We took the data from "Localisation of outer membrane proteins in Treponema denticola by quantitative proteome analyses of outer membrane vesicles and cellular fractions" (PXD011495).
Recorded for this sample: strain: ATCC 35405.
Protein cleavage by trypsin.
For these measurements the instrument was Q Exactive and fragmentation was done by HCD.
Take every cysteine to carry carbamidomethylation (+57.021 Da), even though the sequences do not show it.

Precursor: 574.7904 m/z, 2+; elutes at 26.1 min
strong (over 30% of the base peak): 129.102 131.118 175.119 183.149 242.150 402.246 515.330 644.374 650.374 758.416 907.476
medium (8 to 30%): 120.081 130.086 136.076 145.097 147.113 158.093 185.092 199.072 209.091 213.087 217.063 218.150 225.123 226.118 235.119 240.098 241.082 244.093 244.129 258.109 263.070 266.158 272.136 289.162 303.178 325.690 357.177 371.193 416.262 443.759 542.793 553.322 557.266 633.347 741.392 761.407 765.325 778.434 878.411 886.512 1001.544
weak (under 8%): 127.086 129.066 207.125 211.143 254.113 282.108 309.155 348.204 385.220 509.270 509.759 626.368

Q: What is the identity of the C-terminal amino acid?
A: Arginine (R).

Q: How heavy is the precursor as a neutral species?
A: Multiplying (m/z − 1.00728) by 2 gives a neutral mass of 1147.566 Da.

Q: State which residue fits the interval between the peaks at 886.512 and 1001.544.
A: The match is aspartate (D): gap 115.032, residue mass 115.027.

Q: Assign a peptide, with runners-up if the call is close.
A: M[+15.9949]DKNEILNR
Confidence: 99%

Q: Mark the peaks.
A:
175.119	y1
289.162	y2
402.246	y3
515.330	y4
644.374	y5
758.416	y6
886.512	y7
443.759	y7^2+
1001.544	y8
263.070	b2
158.093	y1-NH3
272.136	y2-NH3
385.220	y3-NH3
626.368	y5-H2O
741.392	y6-NH3
199.072	b2-CH4SO
542.793	prec-CH4SO^2+
357.177	internal NEI

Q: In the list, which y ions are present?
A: y1, y2, y3, y4, y5, y6, y7 and y8.